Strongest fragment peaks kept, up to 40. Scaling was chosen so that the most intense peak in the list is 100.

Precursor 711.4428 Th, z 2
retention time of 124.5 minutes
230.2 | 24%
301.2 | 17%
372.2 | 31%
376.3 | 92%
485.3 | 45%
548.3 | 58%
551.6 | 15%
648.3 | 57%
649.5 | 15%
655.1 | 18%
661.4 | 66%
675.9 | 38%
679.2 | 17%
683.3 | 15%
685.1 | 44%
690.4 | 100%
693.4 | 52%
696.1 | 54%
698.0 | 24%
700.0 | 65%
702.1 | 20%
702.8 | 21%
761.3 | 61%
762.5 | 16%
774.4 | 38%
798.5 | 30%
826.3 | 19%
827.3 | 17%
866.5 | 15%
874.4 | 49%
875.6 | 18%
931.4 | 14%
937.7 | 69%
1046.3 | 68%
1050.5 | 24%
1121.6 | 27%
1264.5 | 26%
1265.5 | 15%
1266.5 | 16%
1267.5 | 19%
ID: [+229.1629]-AALYILGDK[+229.1629] - 0.99
Modified residues: a TMT 6/10/11-plex tag on the N-terminus and a TMT 6/10/11-plex tag on K9
Molecular formula: C61[13C]8H114N12[15N]2O17
Mass error: +1.1 ppm
Intensity explained: 48%
Backbone bonds with an ion: 8 of 8
Taxon: Homo sapiens
Observed mass: 1420.871 Da
Order not shown by the fragments: none
Interpreted peaks:
301.2  b1
372.2  b2
376.3  y1
485.3  b3
548.3  y3
648.3  b4
649.5  b4 iso1
661.4  y4
761.3  b5
762.5  b5 iso1
774.4  y5
874.4  b6
931.4  b7
937.7  y6
1050.5  y7
1121.6  y8

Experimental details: organism=Homo sapiens. Recorded for this sample: run type: fraction series; material: hiPSC-derived pancreatic endocrine cells and adult pancreatic islets (mixed in TMT pool); extract: basic pH reversed-phase peptide fraction. For digestion, trypsin was used. Spectra were recorded on Orbitrap Fusion using CID fragmentation. Fragments were measured at unit resolution, so match them within 0.5 m/z.